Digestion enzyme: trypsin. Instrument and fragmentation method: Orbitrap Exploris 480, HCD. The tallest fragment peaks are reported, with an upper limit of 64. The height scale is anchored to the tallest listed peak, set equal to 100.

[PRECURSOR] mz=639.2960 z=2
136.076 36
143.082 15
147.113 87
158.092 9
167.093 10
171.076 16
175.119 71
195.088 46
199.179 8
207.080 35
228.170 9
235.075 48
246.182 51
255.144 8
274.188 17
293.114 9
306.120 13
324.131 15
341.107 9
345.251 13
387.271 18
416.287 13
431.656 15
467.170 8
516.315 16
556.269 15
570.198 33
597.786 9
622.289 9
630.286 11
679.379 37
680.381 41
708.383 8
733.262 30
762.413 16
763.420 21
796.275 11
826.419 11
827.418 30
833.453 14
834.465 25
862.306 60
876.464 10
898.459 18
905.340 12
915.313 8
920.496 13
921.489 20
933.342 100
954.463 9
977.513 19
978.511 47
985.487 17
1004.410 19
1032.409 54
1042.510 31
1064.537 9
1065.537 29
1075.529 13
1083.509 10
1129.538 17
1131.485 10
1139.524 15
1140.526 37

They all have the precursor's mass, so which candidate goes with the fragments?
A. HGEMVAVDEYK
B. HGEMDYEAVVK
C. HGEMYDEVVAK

B.

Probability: 99%
What each peak is: y1 (147.113), y2 (246.182), y3 (345.251), y4 (416.287), y8 (954.463), y9 (1083.509), y10 (1140.526), b2 (195.088), b3 (324.131), b5 (570.198), b6 (733.262), b7 (862.306), b7++ (431.656), b8 (933.342), b8++ (467.170), b9 (1032.409), b10 (1131.485), y2-H2O (228.170), b3-H2O (306.120), a2 (167.093), a9 (1004.410), prec-H2O++ (630.286), internal YE (293.114), imm Y (136.076)
Probably co-isolated: M[+15.9949]SGSAM[+15.9949]YELVR, charge 2, m/z 638.29; its peaks: y1 (175.119), b2 (235.075), y2 (274.188), y3 (387.271), y4 (516.315), y5 (679.379), y6 (826.419)